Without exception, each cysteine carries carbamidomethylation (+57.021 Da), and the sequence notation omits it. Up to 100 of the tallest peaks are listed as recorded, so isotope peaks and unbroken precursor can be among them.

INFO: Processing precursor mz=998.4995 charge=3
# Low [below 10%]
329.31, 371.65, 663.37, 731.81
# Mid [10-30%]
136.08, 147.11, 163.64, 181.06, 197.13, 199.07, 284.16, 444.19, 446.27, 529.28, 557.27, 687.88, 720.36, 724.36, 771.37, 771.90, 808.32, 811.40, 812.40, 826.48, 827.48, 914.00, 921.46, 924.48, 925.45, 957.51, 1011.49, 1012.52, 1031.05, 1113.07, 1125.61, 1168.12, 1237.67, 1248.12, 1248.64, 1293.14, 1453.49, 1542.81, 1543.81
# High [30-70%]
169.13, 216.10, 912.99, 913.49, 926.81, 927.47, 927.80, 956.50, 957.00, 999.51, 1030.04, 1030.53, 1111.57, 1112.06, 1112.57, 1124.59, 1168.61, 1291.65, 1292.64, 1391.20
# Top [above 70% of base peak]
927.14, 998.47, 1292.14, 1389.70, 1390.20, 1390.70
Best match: SQPVSCLYFSPANPAHILSLSYDGTLR [very strong]
PTMs: only the fixed ones
Theoretical neutral mass: 2992.4753 Da
Matched intensity: 70%
Species: Homo sapiens
Residues whose order the peaks leave open: S1-Q2, P3-V4, P11-N13, P14-A15, L18-S19, Y22-D23, G24-R27
Peak annotations:
immonium Y 136.08
internal PV-CO 169.13
internal PV 197.13
b2-NH3 199.07
b2 216.10
internal PVS 284.16
y4 446.27
internal PVSCL 557.27
y12++ 687.88
y6 724.36
y7 811.40
y7 iso1 812.40
y17++ 912.99
y17++ iso1 913.49
y8 924.48
y25+++ 926.81
y25+++ iso1 927.14
y25+++ iso2 927.47
y18++ 956.50
y18++ iso1 957.00
y18++ iso2 957.51
y19++ 1030.04
y19++ iso1 1030.53
y20++ 1111.57
y10 1124.59
y21++ 1168.12
y11 1237.67
y22++ 1248.12
y22++ iso1 1248.64
y23++ 1291.65
y23++ iso1 1292.14
y23++ iso2 1292.64
y23++ iso3 1293.14
y25++ 1389.70
y25++ iso1 1390.20
y25++ iso2 1390.70
y25++ iso3 1391.20
y14 1542.81
y14 iso1 1543.81

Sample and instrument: Sample species: Homo sapiens. Recorded for this sample: material: cell lysate affinity pull-down. Protein digestion was performed with trypsin. Instrument = Q Exactive Plus; fragmentation = HCD.